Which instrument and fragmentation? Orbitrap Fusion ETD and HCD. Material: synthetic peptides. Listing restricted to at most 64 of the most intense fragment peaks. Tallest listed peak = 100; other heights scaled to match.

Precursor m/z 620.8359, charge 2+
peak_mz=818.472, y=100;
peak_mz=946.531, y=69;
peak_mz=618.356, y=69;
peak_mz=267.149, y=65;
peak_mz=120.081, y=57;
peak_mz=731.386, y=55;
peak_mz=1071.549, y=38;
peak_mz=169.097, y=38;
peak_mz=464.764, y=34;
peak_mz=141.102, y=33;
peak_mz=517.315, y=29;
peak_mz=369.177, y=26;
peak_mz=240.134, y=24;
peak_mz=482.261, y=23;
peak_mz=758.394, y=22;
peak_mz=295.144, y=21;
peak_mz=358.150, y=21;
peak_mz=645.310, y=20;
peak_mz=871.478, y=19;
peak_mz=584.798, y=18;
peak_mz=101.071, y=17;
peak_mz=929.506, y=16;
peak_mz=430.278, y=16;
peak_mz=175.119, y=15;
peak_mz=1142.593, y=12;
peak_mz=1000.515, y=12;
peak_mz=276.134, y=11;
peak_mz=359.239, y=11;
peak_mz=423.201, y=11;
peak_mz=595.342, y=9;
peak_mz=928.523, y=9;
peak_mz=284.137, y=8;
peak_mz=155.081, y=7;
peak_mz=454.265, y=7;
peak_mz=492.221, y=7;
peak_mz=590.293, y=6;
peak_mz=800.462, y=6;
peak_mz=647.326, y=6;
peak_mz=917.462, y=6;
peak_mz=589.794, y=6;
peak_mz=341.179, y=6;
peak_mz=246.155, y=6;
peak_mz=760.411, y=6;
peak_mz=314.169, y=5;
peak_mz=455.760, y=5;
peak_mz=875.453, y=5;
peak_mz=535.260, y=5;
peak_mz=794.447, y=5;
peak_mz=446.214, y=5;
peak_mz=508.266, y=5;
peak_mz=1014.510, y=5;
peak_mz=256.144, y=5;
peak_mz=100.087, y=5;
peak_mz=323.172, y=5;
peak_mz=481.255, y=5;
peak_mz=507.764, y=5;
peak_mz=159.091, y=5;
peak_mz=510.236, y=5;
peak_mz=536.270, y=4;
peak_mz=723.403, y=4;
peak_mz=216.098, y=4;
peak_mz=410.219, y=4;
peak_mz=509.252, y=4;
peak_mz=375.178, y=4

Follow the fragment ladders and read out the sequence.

With m/z 620.8359 and charge 2+, the precursor has a neutral mass of 1239.657 Da.

The y ions, taken from the C-terminus, build up from water plus a proton (19.018):
y1 175.119: +156.101 = R
y2 246.155: +71.036 = A
y3 359.239: +113.084 = L/I
y4 430.278: +71.039 = A
y5 517.315: +87.037 = S
y6 618.356: +101.041 = T
y8 818.472: +200.116 = maybe L/I + S, or T + V; order not shown
y9 946.531: +128.059 = Q
Subtract the last y ion from the whole peptide (MH+): 294.13 = perhaps F + F

Stepping through the b ions from the N-terminus, beginning from a proton (1.007):
b2 295.144: +294.137 = perhaps F + F
b3 423.201: +128.057 = Q
b4 510.236: +87.035 = S

The complement of y 618.356 lies 113.08 from b 510.236: L/I

That gives [294.137]QSLTSALAR; these steps do not settle the rest. I and L are not distinguished.

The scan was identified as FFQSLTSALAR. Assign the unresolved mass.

FF accounts for the 294.137 gap (calc. 294.137).
Calculated mass 1239.661 Da; observed 1239.657 Da.

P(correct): 99%
Fragment annotation: 175.119 y_1+; 246.155 y_2+; 359.239 y_3+; 430.278 y_4+; 517.315 y_5+; 618.356 y_6+; 818.472 y_8+; 946.531 y_9+; 295.144 b_2+; 423.201 b_3+; 510.236 b_4+; 800.462 y_8-H2O+; 928.523 y_9-H2O+; 929.506 y_9-NH3+; 464.764 y_9-H2O++; 492.221 b_4-H2O+; 267.149 a_2+; 216.098 QS internal; 276.134 FQ internal; 101.071 imm(Q); 120.081 imm(F)